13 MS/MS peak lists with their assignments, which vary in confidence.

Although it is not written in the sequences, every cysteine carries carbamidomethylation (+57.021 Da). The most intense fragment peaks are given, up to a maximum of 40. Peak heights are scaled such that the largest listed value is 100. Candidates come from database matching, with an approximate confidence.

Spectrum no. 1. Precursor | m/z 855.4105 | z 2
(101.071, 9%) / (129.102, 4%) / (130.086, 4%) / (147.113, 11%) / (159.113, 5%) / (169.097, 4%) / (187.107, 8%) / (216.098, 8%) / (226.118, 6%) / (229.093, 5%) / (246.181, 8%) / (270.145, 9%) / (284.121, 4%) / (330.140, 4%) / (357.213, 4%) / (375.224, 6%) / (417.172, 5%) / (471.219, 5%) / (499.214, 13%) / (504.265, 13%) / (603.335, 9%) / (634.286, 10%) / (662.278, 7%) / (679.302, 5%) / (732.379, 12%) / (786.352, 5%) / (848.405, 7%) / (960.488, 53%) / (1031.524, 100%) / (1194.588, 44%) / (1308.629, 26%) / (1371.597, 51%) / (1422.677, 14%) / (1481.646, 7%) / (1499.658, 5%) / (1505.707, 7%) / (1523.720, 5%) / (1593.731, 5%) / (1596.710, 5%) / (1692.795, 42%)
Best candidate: LPQPGDCDLYYVNR - 0.60
Precursor neutral mass: 1708.806 Da
Interpreted peaks:
- imm Q, 101.07
- y11, 1371.60
- y12-18, 1481.65
- y12, 1499.66
- y13, 1596.71

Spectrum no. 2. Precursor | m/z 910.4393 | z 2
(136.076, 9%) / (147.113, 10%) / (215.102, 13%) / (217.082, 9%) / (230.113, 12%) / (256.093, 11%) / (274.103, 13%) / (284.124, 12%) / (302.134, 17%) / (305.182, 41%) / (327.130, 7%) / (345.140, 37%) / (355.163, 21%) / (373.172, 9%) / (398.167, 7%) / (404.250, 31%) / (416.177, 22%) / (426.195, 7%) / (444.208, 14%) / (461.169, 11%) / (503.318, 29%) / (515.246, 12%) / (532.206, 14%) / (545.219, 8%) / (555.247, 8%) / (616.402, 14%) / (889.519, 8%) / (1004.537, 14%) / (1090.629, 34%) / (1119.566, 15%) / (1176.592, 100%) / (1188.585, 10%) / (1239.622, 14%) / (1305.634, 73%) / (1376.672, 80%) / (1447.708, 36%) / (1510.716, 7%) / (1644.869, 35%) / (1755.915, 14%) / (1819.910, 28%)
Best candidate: VDSAAAEGDDCIIVVSAK - 0.75
Precursor neutral mass: 1818.864 Da
Interpreted peaks:
- y1, 147.11
- b2, 215.10
- SAA internal, 230.11
- DSA-18 internal, 256.09
- DSA internal, 274.10
- b3-18, 284.12
- b3, 302.13
- y3, 305.18
- DSAA internal, 345.14
- b4-18, 355.16
- b4, 373.17
- y4, 404.25
- b5-18, 426.20
- b5, 444.21
- y5, 503.32
- b6, 515.25
- y6, 616.40
- y8, 889.52
- y9, 1004.54
- y10, 1119.57
- y11, 1176.59
- y12, 1305.63
- y13, 1376.67
- y14, 1447.71

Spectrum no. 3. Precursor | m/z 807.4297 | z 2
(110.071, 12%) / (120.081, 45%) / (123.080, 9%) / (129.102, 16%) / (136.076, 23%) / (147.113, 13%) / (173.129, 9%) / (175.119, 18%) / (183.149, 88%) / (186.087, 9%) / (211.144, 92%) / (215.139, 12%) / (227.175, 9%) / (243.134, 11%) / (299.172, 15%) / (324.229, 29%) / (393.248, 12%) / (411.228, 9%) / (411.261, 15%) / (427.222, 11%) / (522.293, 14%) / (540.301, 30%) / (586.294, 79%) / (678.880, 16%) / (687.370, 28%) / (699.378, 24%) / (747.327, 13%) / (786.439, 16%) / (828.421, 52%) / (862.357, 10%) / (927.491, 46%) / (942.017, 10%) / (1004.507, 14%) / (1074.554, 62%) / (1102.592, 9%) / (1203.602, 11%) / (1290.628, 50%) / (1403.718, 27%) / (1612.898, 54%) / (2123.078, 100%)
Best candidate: (+26)-AILSEFVEIPAENR - 0.85
Precursor neutral mass: 1612.845 Da
Order not shown by the fragments: A1-I2, P10-N13
Interpreted peaks:
- imm F, 120.08
- y1, 175.12
- a2, 183.15
- b2, 211.14
- EI-28 internal, 215.14
- IL internal, 227.18
- EI internal, 243.13
- b3, 324.23
- b4-18, 393.25
- b4, 411.26
- b5-18, 522.29
- b5, 540.30
- y5, 586.29
- b6, 687.37
- y6, 699.38
- b7, 786.44
- y7, 828.42
- y8, 927.49
- y9, 1074.55
- y10, 1203.60
- y11, 1290.63
- y12, 1403.72

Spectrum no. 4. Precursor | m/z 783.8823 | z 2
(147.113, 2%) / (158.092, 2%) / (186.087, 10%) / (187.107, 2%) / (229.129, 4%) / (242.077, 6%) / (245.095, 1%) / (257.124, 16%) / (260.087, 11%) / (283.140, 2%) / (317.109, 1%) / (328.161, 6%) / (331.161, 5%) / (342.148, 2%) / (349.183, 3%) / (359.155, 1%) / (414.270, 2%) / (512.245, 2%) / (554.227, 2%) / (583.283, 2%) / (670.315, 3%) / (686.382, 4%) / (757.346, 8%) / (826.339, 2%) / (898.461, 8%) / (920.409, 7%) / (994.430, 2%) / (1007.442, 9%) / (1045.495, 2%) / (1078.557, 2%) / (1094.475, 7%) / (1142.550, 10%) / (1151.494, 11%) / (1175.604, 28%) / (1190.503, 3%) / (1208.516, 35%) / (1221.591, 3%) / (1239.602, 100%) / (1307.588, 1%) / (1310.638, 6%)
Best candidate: NAAAPPM(ox)PN(deam)GNTPAVK - 0.95
Formula: C66H107N19O23S
Precursor neutral mass: 1565.750 Da
Order not shown by the fragments: N1-A2, P8-N9, G10-T12, P13-V15
Interpreted peaks:
- y1, 147.11
- a2, 158.09
- b2, 186.09
- a3, 229.13
- PM(ox) internal, 245.10
- b3, 257.12
- b4, 328.16
- PPM(ox) internal, 342.15
- y4, 414.27
- PPM(ox)PN(deam) internal, 554.23
- y7, 686.38
- y9, 898.46
- y10, 1045.50
- y11-64, 1078.56
- y11, 1142.55
- y12-64, 1175.60
- y12-18, 1221.59
- y12, 1239.60
- y13, 1310.64

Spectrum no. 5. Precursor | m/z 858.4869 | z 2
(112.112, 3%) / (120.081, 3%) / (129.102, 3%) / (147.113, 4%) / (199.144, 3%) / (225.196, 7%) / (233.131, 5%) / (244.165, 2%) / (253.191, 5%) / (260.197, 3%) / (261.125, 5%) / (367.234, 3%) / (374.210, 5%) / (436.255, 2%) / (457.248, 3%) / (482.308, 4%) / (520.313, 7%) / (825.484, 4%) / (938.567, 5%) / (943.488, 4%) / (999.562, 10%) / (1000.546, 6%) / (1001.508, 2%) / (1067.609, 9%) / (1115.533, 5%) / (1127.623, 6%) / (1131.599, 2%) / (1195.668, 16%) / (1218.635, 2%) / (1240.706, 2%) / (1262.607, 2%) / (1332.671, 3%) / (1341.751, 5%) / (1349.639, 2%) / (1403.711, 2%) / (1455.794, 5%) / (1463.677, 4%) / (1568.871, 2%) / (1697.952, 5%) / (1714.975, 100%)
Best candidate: RLEELALLEQPYIK via the M+1 peak - 0.80
Precursor neutral mass: 1714.959 Da (M+1 peak)
Interpreted peaks:
- y1-18, 129.10
- y1, 147.11
- y2, 260.20
- PYI internal, 374.21
- y4, 520.31
- b7, 825.48
- b8, 938.57
- b9, 1067.61
- b10, 1195.67
- b12, 1455.79
- b13, 1568.87
- prec, 1714.98

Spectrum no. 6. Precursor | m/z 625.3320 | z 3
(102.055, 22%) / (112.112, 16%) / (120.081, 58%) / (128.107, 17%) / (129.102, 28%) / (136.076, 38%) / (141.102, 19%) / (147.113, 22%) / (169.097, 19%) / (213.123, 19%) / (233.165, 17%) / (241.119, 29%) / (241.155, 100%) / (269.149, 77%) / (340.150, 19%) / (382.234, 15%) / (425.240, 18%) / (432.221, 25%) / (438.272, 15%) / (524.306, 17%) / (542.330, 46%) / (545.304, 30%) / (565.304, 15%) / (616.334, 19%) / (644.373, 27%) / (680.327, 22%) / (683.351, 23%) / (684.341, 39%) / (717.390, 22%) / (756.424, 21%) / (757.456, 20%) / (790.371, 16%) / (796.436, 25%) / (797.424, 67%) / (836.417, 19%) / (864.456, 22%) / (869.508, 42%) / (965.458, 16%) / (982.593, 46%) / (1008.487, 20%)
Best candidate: APPGAW(kyn)VLIEGVDASIM(ox)K - 0.35
Precursor neutral mass: 1872.974 Da
Interpreted peaks:
- imm E, 102.06
- y1-18, 129.10
- a2, 141.10
- y1, 147.11
- b2, 169.10
- y5, 565.30
- y6, 680.33
- b7, 683.35
- b8, 796.44
- y8, 836.42
- y9, 965.46

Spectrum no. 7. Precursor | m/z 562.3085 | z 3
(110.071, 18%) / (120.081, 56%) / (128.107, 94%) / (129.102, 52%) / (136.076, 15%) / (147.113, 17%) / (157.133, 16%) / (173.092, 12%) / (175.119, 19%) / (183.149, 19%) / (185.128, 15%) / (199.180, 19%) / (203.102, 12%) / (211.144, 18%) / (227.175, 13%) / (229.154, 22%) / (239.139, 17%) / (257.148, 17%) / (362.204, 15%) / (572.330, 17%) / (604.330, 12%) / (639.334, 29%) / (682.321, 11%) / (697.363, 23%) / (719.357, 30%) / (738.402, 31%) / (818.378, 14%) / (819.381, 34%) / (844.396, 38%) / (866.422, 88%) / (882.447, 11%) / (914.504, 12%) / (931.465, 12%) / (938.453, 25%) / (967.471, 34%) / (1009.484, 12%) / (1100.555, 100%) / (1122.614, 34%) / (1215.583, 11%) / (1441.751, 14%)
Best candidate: no peptide assigned
Precursor neutral mass: 1683.904 Da

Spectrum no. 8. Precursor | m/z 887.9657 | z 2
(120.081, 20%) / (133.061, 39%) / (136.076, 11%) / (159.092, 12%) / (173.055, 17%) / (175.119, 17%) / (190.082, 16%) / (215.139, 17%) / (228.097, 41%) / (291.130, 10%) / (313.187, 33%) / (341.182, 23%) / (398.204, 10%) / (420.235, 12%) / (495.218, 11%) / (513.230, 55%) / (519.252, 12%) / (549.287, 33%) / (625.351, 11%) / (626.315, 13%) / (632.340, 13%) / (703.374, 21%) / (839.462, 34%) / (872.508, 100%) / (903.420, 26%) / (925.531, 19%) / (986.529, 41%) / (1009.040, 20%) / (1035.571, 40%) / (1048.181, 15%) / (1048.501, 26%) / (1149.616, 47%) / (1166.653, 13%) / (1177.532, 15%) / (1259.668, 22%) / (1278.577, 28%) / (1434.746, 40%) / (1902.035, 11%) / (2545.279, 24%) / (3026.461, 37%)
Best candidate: (+26)-SGGLGDLNYPLISDVTK - 0.85
Precursor neutral mass: 1773.917 Da
Order not shown by the fragments: S1-G3, P10-I12, S13-K17
Interpreted peaks:
- imm Y, 136.08
- GD internal, 173.06
- b3, 228.10
- a4, 313.19
- b4, 341.18
- b5, 398.20
- b6-18, 495.22
- b6, 513.23
- y5, 549.29
- PLISDV internal, 625.35
- b7, 626.32
- y8, 872.51
- b9, 903.42
- y9, 1035.57
- y10, 1149.62
- y13, 1434.75

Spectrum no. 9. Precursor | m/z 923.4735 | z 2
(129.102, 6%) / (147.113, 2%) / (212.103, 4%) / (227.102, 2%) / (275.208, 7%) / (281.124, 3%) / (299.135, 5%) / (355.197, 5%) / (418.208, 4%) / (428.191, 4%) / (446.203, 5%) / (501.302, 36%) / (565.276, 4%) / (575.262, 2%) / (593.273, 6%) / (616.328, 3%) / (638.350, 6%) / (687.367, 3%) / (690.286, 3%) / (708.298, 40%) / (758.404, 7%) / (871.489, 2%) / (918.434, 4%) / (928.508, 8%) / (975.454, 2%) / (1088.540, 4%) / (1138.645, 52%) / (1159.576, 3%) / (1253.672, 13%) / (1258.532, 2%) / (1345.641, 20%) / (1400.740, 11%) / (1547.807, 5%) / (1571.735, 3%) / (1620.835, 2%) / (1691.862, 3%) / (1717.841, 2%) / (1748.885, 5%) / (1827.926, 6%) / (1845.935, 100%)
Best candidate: PGGSFFDPLGLAADPEKK - 0.99
Formula: C85H128N20O26
Precursor neutral mass: 1844.932 Da
Order not shown by the fragments: P8-L9, P15-E16
Interpreted peaks:
- y1-18, 129.10
- y1, 147.11
- b3, 212.10
- PE internal, 227.10
- y2, 275.21
- b4-18, 281.12
- b4, 299.14
- PEK internal, 355.20
- a5, 418.21
- b5-18, 428.19
- b5, 446.20
- y4, 501.30
- a6, 565.28
- b6-18, 575.26
- b6, 593.27
- y5, 616.33
- y6, 687.37
- b7-18, 690.29
- b7, 708.30
- y7, 758.40
- y8, 871.49
- b9, 918.43
- y9, 928.51
- b10, 975.45
- b11, 1088.54
- y11, 1138.65
- b12, 1159.58
- y12, 1253.67
- b14, 1345.64
- y13, 1400.74
- y14, 1547.81
- b16, 1571.74
- y16, 1691.86
- y17, 1748.89
- prec, 1845.94

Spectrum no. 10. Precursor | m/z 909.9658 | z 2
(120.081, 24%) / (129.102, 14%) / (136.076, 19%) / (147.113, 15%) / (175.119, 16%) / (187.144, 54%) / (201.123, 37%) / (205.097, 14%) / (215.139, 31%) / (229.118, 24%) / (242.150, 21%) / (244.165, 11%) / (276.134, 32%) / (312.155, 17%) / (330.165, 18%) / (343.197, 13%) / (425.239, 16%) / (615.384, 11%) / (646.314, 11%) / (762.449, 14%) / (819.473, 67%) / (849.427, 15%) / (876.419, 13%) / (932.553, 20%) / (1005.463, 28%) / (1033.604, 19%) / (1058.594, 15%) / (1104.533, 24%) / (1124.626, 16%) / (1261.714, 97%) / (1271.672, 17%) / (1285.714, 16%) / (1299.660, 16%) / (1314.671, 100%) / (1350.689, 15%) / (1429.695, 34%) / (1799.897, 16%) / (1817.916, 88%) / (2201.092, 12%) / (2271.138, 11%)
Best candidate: FGAIDPIVEMVIDNER via the M+1 peak - 0.90
Formula: C80H128N20O26S
Precursor neutral mass: 1817.917 Da (M+1 peak)
Order not shown by the fragments: F1-G2, P6-I7, M10-V11, I12-E15
Interpreted peaks:
- imm F, 120.08
- y1, 175.12
- b2, 205.10
- GAI internal, 242.15
- b3, 276.13
- DPIV internal, 425.24
- y5, 646.31
- y7, 876.42
- y8, 1005.46
- y9, 1104.53
- y11, 1314.67
- y12, 1429.70
- prec, 1817.92

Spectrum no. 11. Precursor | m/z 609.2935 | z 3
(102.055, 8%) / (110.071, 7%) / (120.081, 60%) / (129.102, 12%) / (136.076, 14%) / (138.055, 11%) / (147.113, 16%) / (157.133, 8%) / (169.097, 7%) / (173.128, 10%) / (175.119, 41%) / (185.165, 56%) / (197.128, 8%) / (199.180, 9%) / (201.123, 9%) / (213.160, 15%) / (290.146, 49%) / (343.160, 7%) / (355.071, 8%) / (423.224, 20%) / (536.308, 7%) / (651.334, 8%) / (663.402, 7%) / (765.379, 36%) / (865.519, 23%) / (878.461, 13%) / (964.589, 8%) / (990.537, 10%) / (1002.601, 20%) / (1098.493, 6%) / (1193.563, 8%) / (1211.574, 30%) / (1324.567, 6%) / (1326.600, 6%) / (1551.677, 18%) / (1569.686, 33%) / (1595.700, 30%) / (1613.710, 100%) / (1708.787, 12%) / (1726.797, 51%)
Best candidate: unassigned
Precursor neutral mass: 1824.859 Da

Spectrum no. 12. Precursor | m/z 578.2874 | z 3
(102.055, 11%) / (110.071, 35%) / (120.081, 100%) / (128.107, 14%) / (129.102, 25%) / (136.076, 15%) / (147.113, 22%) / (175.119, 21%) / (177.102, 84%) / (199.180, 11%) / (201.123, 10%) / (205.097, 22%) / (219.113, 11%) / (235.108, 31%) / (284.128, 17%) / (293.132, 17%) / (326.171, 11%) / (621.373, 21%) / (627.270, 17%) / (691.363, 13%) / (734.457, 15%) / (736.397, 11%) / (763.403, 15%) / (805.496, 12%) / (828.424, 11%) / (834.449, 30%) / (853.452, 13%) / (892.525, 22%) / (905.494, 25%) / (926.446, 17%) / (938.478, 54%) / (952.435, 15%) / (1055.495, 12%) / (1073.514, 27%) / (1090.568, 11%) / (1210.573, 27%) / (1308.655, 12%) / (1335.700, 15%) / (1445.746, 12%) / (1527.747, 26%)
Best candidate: GFAFVHFYSVEEATK via the M+1 peak - 0.65
Precursor neutral mass: 1731.840 Da (M+1 peak)
Interpreted peaks:
- imm E, 102.06
- imm H, 110.07
- imm F, 120.08
- y1-18, 129.10
- imm Y, 136.08
- y1, 147.11
- a2, 177.10
- b2, 205.10
- FA internal, 219.11
- y8, 926.45
- y9-18, 1055.50
- y9, 1073.51
- y10, 1210.57
- y13, 1527.75

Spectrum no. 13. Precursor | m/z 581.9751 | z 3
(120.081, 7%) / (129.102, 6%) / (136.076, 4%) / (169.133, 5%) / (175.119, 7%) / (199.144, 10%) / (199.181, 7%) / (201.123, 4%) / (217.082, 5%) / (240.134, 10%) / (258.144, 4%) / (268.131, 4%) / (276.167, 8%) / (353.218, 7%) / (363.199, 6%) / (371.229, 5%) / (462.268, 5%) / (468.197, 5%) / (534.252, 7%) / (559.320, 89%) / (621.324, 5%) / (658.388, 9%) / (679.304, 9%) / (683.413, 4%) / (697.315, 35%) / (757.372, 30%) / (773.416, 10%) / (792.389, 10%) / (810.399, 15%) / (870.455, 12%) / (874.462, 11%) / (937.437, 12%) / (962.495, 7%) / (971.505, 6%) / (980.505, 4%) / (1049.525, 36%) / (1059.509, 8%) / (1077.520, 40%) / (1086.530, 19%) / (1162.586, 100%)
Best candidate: KLEDN(deam)GVITDVPVTSR - 0.90
Formula: C74H126N20O28
Precursor neutral mass: 1742.903 Da
Order not shown by the fragments: K1-E3, D4-V7, T14-S15
Interpreted peaks:
- y1, 175.12
- b3-18, 353.22
- y3, 363.20
- b3, 371.23
- y4, 462.27
- y5, 559.32
- y12-17^2, 621.32
- y6, 658.39
- b7, 757.37
- y7, 773.42
- b8, 870.46
- y8, 874.46
- b9, 971.51
- b10, 1086.53

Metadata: The sample was taken from Nicotiana benthamiana. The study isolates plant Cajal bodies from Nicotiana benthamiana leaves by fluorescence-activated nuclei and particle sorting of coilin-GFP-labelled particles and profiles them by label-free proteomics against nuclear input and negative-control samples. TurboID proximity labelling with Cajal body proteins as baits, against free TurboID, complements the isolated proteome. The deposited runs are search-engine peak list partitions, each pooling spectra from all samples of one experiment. Protein digestion was performed with trypsin. The peak lists were processed by MaxQuant, which moves fragments of known charge to their 1+ m/z.